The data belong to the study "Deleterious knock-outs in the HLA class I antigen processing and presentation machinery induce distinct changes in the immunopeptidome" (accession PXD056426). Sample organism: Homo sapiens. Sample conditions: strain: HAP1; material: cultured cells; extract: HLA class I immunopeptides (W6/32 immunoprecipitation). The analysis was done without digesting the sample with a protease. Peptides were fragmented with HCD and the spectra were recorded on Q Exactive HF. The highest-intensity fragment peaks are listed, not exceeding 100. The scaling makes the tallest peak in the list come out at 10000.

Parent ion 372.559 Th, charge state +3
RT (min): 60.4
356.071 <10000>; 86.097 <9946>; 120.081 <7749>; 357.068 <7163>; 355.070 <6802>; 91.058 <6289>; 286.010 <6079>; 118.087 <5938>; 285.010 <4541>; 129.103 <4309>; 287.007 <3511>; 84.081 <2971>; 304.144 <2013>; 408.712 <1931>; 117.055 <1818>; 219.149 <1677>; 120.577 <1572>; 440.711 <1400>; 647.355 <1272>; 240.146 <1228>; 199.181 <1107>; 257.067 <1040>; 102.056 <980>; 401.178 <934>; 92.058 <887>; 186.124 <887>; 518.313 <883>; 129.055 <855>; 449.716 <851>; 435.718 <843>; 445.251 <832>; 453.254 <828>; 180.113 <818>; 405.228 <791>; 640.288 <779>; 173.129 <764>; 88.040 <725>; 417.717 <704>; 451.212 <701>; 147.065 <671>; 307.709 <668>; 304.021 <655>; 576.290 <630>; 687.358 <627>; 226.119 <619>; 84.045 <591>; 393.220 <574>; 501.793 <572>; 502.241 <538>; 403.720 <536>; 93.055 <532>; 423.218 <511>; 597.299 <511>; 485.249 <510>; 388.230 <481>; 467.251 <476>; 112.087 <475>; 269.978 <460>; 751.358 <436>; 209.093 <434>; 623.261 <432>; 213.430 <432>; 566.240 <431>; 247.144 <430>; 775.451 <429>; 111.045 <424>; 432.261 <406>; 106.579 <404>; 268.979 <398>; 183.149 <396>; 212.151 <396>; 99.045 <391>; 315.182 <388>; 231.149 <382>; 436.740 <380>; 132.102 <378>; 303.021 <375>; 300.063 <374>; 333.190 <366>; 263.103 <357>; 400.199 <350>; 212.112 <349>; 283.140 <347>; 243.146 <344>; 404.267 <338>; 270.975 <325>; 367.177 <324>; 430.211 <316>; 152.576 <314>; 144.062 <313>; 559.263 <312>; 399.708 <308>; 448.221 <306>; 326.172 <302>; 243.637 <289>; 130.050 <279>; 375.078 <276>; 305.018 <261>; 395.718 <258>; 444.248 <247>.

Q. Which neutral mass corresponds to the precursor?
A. Multiplying (m/z − 1.00728) by 3 gives a neutral mass of 1114.655 Da.

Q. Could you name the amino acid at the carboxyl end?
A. Valine, V.

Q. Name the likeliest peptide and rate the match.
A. LLNKEIMRV (99%)

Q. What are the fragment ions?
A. 118.087 is y1 | 405.228 is y3 | 518.313 is y4 | 647.355 is y5 | 775.451 is y6 | 388.230 is y6++ | 445.251 is y7++ | 501.793 is y8++ | 436.740 is y7-NH3++ | 199.181 is a2 | 84.045 is immonium E-H2O | 84.081 is immonium K-NH3 | 86.097 is immonium L/I | 102.056 is immonium E | 112.087 is immonium R-NH3
Looks chimeric with: RM[Oxidation]FDGKFVV, charge 3, m/z 372.20; its peaks: 304.144 is b2 | 451.212 is b3 | 566.240 is b4 | 623.261 is b5 | 751.358 is b6